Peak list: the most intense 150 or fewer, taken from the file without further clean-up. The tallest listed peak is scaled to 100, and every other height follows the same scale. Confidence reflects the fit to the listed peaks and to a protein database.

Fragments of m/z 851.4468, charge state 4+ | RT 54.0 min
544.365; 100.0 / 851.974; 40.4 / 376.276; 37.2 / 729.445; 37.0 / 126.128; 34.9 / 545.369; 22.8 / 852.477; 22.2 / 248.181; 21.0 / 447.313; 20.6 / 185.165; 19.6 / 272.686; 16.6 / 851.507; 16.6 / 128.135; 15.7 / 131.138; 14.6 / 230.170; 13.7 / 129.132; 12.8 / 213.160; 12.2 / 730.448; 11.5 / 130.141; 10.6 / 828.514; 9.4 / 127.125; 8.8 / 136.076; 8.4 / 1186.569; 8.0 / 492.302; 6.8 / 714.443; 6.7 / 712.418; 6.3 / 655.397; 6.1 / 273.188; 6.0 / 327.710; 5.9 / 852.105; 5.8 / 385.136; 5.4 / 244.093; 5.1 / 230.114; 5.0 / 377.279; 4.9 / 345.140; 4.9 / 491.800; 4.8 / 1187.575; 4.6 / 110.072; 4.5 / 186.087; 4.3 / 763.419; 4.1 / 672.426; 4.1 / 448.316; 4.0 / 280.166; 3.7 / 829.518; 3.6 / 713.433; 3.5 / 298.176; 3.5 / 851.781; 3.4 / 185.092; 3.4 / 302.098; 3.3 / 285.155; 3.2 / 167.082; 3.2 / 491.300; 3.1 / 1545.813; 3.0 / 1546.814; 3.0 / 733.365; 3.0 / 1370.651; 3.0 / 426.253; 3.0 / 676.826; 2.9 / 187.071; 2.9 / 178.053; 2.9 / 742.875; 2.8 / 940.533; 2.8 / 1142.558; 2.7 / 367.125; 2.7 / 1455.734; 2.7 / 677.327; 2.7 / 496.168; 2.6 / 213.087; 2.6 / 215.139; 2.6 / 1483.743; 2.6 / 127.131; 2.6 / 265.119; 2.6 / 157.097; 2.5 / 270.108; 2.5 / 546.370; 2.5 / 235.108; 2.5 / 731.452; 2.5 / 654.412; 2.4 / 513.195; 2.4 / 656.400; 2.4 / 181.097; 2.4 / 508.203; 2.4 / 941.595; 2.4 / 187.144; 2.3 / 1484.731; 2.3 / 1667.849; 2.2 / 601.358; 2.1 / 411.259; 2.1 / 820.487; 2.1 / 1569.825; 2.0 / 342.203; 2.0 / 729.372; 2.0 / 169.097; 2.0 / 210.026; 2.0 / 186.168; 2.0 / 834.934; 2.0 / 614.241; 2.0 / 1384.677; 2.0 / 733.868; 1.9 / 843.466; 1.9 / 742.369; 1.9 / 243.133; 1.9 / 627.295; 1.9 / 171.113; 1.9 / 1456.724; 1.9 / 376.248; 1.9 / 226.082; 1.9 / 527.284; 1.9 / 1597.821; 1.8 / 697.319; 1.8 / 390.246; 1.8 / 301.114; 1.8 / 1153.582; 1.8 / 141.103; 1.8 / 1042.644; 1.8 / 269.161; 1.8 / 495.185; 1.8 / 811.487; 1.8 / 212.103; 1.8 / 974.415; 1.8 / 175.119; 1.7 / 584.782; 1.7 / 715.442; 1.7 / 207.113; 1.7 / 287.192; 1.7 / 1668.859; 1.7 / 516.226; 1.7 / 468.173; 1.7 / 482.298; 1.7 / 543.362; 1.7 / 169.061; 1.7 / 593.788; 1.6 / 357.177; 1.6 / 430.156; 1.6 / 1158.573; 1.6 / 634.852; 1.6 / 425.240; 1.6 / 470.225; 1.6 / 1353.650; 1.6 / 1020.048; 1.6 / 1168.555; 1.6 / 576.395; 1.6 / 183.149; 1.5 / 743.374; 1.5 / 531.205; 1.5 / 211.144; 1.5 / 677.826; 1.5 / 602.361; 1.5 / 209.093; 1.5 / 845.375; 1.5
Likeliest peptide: VLENAEGDRTTPSIIAYTQDGETLVGQPAK(tmt) - secure, 99%
Modified residues: a TMT 6/10/11-plex tag on K30
Chemical formula: C144[13C]4H241N38[15N]O52
Calculated monoisotopic mass: 3401.7517 Da
Precursor mass error: +1.9 ppm
Share of listed intensity explained: 70%
Bonds covered: 15 of 29
Precursor neutral mass: 3401.758 Da
Peaks accounted for: [(126.128, "reporter ion"), (127.125, "reporter ion"), (127.131, "reporter ion"), (128.135, "reporter ion"), (129.132, "reporter ion"), (130.141, "reporter ion"), (131.138, "reporter ion"), (136.076, "immonium Y"), (141.103, "internal-PA-CO"), (157.097, "internal-VG"), (167.082, "internal-PS-H2O"), (169.061, "internal-EG-H2O"), (169.097, "internal-PA"), (185.092, "internal-PS"), (185.165, "a2"), (186.087, "internal-NA"), (186.168, "a2 isotope"), (187.071, "internal-EG"), (187.144, "internal-TL-CO"), (207.113, "internal-AY-CO"), (212.103, "internal-TQ-H2O"), (213.160, "b2"), (215.139, "internal-TL"), (226.082, "internal-EN-H2O"), (230.114, "internal-TQ"), (230.170, "intact tag"), (235.108, "internal-AY"), (243.133, "internal-LE"), (244.093, "internal-EN"), (265.119, "internal-YT"), (272.686, "y3(2+)"), (273.188, "y3(2+) isotope"), (280.166, "internal-PSI-H2O"), (285.155, "internal-VGQ"), (298.176, "internal-PSI"), (301.114, "internal-QDG"), (302.098, "internal-EGD"), (342.203, "b3"), (345.140, "internal-TQD"), (357.177, "internal-LEN"), (376.276, "y1"), (377.279, "y1 isotope"), (411.259, "internal-PSII"), (430.156, "internal-QDGE"), (447.313, "y2"), (448.316, "y2 isotope"), (482.298, "internal-PSIIA"), (508.203, "internal-YTQD"), (527.284, "b5"), (544.365, "y3"), (545.369, "y3 isotope"), (546.370, "y3 2nd isotope"), (584.782, "b11-H2O(2+)"), (593.788, "b11(2+)"), (654.412, "y4-H2O"), (655.397, "y4-NH3"), (656.400, "y4-NH3 isotope"), (672.426, "y4"), (676.826, "b13-H2O(2+)"), (677.327, "b13-H2O(2+) isotope"), (677.826, "b13-H2O(2+) 2nd isotope"), (712.418, "y5-NH3"), (729.445, "y5"), (730.448, "y5 isotope"), (731.452, "y5 2nd isotope"), (733.365, "b14-H2O(2+)"), (733.868, "b14-H2O(2+) isotope"), (742.369, "b14(2+)"), (742.875, "b14(2+) isotope"), (743.374, "b14(2+) 2nd isotope"), (811.487, "y6-NH3"), (828.514, "y6"), (829.518, "y6 isotope"), (941.595, "y7"), (1042.644, "y8"), (1158.573, "a11"), (1168.555, "b11-H2O"), (1186.569, "b11"), (1187.575, "b11 isotope"), (1370.651, "b13"), (1455.734, "a14"), (1483.743, "b14"), (1667.849, "b16"), (1668.859, "b16 isotope")]

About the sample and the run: Proteolysis: trypsin.